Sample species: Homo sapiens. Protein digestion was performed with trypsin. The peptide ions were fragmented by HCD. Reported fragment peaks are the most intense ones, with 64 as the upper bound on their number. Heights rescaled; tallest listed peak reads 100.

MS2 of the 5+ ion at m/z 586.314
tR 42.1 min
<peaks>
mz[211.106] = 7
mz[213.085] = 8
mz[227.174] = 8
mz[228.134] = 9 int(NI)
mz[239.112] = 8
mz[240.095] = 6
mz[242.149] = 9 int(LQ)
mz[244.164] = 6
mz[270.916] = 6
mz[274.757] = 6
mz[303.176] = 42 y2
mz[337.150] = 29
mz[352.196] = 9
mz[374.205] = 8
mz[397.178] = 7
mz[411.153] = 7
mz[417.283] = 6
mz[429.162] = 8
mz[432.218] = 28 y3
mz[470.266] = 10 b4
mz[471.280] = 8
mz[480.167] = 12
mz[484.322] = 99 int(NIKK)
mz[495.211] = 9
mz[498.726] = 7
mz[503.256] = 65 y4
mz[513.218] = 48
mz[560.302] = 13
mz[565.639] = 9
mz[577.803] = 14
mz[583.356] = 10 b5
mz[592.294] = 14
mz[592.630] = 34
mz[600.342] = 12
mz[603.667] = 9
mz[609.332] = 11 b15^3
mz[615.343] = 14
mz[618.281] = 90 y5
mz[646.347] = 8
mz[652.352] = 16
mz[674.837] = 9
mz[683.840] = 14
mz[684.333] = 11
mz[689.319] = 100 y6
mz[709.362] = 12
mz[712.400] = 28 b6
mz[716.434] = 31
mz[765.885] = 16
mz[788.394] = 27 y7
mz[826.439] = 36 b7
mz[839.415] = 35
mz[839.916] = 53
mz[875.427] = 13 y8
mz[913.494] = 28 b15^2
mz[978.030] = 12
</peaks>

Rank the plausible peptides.
  LRAEIENIKKQC[Carbamidomethyl]QTLQVSVADAEQR: very strong

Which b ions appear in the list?
b4, b5, b6, b7 and b15.

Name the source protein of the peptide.
Keratin, type II cytoskeletal 4 (KRT4, P19013), residues 365 to 389.

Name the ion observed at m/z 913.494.
The signal at m/z 913.494 is annotated b15^2: the first 15 residues (LRAEIENIKKQCQTL), charge 2+.

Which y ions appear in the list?
y2, y3, y4, y5, y6, y7 and y8.